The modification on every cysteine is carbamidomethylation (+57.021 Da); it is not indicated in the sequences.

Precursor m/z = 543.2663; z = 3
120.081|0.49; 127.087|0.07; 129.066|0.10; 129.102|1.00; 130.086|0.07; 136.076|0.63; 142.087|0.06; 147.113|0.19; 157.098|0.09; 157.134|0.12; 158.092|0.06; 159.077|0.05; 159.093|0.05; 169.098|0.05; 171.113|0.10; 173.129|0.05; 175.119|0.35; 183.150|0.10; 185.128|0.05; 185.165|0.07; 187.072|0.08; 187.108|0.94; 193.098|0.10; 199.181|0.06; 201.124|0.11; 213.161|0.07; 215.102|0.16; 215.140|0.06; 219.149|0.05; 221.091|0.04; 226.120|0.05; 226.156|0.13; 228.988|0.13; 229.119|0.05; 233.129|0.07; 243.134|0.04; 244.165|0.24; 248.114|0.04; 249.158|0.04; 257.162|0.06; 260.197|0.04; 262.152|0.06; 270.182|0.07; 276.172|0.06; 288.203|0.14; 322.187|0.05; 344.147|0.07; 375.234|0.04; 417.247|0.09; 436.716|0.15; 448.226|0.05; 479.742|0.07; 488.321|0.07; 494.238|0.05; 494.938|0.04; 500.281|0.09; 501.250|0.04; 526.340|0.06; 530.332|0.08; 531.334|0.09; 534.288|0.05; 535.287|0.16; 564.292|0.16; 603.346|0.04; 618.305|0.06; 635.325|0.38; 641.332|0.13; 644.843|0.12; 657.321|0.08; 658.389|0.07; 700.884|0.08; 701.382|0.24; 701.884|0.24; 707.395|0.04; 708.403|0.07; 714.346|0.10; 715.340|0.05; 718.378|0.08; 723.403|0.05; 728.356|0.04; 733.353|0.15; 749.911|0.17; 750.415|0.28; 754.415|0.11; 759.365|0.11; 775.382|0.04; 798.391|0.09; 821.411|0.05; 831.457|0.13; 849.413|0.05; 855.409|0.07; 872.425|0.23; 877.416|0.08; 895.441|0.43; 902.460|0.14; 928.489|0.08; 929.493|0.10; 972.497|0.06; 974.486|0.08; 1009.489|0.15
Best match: DVEFKNPYANQFR
P(correct): 99%
Next best: none
Mods: none
Molecular formula: C74H106N20O22
Monoisotopic mass: 1626.7791 Da
What each peak is: 187.108 a2, 136.076 imm. Y, 120.081 imm. F, 895.441 y7, 635.325 y5, 175.119 y1, 564.292 y4, 215.102 b2, 733.353 b6, 1009.489 y8, 798.391 y6, 344.147 b3, 158.092 y1-NH3, 618.305 y5-NH3, 715.340 b6-H2O, 322.187 y2, 448.226 y7^2

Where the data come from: The sample: organism: Metallosphaera javensis and Candidatus Micrarchaeota ARM-1; material: whole cells; treatment: co-culture with symbiont ARM-1. Proteolysis was carried out with trypsin. Which instrument and fragmentation? Orbitrap Exploris 480 and HCD.